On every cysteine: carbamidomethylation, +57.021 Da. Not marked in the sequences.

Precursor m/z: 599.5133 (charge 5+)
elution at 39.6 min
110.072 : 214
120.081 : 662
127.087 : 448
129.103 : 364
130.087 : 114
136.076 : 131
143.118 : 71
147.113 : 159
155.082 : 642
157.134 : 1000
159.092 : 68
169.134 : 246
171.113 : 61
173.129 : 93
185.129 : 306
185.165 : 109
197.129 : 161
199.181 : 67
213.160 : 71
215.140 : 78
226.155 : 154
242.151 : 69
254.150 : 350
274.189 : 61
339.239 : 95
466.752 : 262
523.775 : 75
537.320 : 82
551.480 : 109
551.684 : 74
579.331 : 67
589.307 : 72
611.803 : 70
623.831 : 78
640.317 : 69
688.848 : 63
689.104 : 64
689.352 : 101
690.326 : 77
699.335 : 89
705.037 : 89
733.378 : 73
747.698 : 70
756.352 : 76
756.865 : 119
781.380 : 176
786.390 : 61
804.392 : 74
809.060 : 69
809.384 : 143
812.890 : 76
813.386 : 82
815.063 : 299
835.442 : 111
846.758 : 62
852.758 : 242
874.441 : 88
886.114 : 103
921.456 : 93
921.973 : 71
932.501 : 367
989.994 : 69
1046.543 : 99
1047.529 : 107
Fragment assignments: 147.113: y1, 579.331: y4, 835.442: y7, 932.501: y8, 466.752: y8^2+, 1046.543: y9, 523.775: y9^2+, 623.831: y11^2+, 921.456: y16^2+, 989.994: y17^2+, 747.698: y19^3+, 781.380: y20^3+, 815.063: y21^3+, 852.758: y22^3+, 185.129: b2, 242.151: b3, 874.441: b16^2+, 129.103: y1-H2O, 130.087: y1-NH3, 157.134: a2, 127.087: int(GP-CO), 143.118: int(LG-CO), 155.082: int(GP), 169.134: int(PV-CO), 171.113: int(LG), 185.165: int(VL-CO), 197.129: int(PV), 213.160: int(VL), 215.140: int(LT), 254.150: int(GPV), 110.072: immonium H, 120.081: immonium F
Match: ALGPVLTTFDHTLDHESLNPGAQRFEK
How sure: 99%
Molecular formula: C133H205N37O42
Theoretical neutral mass: 2992.5043 Da
Precursor mass error: +8.6 ppm
Share of listed intensity explained: 72%
Source protein: Hexokinase-3 (HK3, P52790)
Position in protein: 282-308

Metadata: The sample was taken from Homo sapiens. Macrophage culture supernatants separated by size-exclusion centrifugation: 100 kDa retentate (extracellular vesicles) and 10 kDa-concentrated flow-through (rest-secretome); proteins digested and analysed by LC-MS/MS on a Q Exactive. Fragmentation | HCD.